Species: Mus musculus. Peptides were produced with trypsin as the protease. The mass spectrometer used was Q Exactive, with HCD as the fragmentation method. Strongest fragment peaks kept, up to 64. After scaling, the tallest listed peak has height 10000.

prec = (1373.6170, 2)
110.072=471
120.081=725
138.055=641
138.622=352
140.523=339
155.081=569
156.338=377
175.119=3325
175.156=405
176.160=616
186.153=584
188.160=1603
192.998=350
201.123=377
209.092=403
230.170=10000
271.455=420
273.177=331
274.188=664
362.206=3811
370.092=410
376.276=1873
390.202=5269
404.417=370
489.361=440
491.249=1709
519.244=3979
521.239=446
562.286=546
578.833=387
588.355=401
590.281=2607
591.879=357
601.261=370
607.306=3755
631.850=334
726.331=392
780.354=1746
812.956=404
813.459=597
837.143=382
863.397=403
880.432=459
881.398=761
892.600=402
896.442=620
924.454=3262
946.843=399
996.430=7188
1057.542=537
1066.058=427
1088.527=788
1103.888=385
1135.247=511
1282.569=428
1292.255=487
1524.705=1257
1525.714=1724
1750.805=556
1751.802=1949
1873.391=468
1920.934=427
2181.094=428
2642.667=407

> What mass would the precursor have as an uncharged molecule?
The value is 2745.219 Da, the product of (m/z − 1.00728) and 2.

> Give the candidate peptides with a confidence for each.
(tmt)-C(cam)EAW(kyn)TDPEPGPAYDLTFC(cam)EVR
Confidence: 90%

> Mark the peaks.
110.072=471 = ?
120.081=725 = immonium F
138.055=641 = ?
138.622=352 = ?
140.523=339 = ?
155.081=569 = int PG
156.338=377 = ?
175.119=3325 = y1
175.156=405 = ?
176.160=616 = ?
186.153=584 = ?
188.160=1603 = ?
192.998=350 = ?
201.123=377 = ?
209.092=403 = ?
230.170=10000 = cleaved tag
271.455=420 = ?
273.177=331 = ?
274.188=664 = y2
362.206=3811 = a1
370.092=410 = ?
376.276=1873 = ?
390.202=5269 = b1
404.417=370 = ?
489.361=440 = ?
491.249=1709 = a2
519.244=3979 = b2
521.239=446 = ?
562.286=546 = a3
578.833=387 = ?
588.355=401 = ?
590.281=2607 = b3
591.879=357 = ?
601.261=370 = int PGPAYD
607.306=3755 = ?
631.850=334 = ?
726.331=392 = ?
780.354=1746 = b4
812.956=404 = ?
813.459=597 = ?
837.143=382 = ?
863.397=403 = b5-H2O
880.432=459 = ?
881.398=761 = b5
892.600=402 = ?
896.442=620 = ?
924.454=3262 = y7
946.843=399 = ?
996.430=7188 = b6
1057.542=537 = ?
1066.058=427 = ?
1088.527=788 = ?
1103.888=385 = ?
1135.247=511 = ?
1282.569=428 = ?
1292.255=487 = ?
1524.705=1257 = y13
1525.714=1724 = y13 iso1
1750.805=556 = y15
1751.802=1949 = ?
1873.391=468 = ?
1920.934=427 = ?
2181.094=428 = ?
2642.667=407 = ?

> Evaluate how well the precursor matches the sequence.
Expected m/z 1373.6200; deviation -2.2 ppm.

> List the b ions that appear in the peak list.
b1, b2, b3, b4, b5 and b6.

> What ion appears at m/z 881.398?
The peak at m/z 881.398 is the ion b5, which here means the first 5 residues (CEAWT), charge 1+.

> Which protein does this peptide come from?
Myomesin 2 (Myom2, Q14BI5), residues 805 to 825.